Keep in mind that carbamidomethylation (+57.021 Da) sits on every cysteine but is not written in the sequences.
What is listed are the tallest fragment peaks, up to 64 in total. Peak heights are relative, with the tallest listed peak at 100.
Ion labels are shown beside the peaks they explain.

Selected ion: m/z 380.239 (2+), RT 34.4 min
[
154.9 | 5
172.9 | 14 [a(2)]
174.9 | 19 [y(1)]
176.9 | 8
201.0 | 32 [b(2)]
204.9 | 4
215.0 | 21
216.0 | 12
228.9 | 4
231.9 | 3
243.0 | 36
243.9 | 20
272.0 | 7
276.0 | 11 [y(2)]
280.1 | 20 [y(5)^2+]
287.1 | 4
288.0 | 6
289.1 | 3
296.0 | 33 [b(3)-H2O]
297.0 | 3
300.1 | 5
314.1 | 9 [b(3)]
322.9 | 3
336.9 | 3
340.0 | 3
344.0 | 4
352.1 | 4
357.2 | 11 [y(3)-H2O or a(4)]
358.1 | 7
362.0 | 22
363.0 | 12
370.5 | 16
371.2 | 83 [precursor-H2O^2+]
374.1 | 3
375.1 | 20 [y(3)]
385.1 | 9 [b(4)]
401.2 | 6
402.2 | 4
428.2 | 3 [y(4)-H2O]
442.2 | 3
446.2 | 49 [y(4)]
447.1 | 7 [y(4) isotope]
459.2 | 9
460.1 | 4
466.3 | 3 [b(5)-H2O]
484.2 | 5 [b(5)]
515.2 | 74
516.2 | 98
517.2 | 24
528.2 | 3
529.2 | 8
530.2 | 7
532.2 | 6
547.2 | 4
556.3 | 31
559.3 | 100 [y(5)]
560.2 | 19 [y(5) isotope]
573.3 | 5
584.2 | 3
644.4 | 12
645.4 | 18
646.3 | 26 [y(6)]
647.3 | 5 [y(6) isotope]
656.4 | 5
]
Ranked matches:
* LSLAVTR, probability 98%
Modifications: none | Elemental formula: C33H62N10O10 | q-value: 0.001 | Measured neutral mass: 758.463 Da | Residues the ladder does not order: none

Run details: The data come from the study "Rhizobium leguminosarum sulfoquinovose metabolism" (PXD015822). Sample source (organism): Rhizobium cf. leguminosarum. Conditions of this sample: material: whole cell lysate; treatment: sulfoquinovose. The proteins had been digested by trypsin. Fragmentation was carried out by CID, with LTQ Orbitrap Elite as the instrument. MS2 resolution: low (0.5 m/z tolerance).